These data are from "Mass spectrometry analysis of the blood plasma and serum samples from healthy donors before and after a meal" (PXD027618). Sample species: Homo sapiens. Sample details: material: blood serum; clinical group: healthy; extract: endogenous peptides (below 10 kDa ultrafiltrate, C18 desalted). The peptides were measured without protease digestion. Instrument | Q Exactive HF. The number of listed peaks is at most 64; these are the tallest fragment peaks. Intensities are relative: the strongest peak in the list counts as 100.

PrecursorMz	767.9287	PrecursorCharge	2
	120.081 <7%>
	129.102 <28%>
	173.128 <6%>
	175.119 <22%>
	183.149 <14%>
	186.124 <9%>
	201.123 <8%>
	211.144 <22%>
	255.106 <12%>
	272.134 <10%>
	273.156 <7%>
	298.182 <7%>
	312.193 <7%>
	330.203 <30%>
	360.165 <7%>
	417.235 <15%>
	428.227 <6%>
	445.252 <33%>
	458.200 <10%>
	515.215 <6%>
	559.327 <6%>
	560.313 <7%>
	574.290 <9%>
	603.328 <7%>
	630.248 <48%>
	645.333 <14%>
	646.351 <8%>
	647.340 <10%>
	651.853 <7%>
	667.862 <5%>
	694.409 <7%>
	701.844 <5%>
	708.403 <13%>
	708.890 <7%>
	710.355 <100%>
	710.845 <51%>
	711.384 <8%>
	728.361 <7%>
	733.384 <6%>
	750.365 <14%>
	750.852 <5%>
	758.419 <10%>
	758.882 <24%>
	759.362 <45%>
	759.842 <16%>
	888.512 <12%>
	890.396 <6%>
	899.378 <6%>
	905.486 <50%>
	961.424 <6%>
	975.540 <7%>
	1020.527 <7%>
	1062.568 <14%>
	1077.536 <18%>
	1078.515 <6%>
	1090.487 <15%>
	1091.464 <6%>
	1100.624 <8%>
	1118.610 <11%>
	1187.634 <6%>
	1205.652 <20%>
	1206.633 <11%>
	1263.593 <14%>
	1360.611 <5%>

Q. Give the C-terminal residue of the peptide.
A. The residue is threonine (T).

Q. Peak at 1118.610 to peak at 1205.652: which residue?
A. They sit 87.042 apart, and that matches serine (S) (residue mass 87.032).

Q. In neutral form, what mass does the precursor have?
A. 1533.843 Da; that is (m/z − 1.00728) times 2.

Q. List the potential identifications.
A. ISSGKSSPFKVSPLT (confidence 0.99)

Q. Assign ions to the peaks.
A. y3 (330.203), b12 (1205.652), y4 (417.235), y10 (1062.568), b14++ (708.403), y8 (888.512), b11 (1118.610), b7 (647.340), y14++ (711.384), b11-H2O (1100.624), b2 (201.123), b6 (560.313), imm(F) (120.081), y9 (975.540), internal SGK (273.156), y3-H2O (312.193), b12++ (603.328), b13++ (651.853), a2 (173.128), b12-H2O (1187.634), internal PFKVS (559.327), y13++ (667.862)
Likely co-fragmented peptide: ADSGEGDFLAEGGGVR/2 at m/z 768.85, with y1 (175.119), y5 (445.252), y6 (574.290), y7 (645.333), y8 (758.419), y9 (905.486), y11 (1077.536), y13 (1263.593)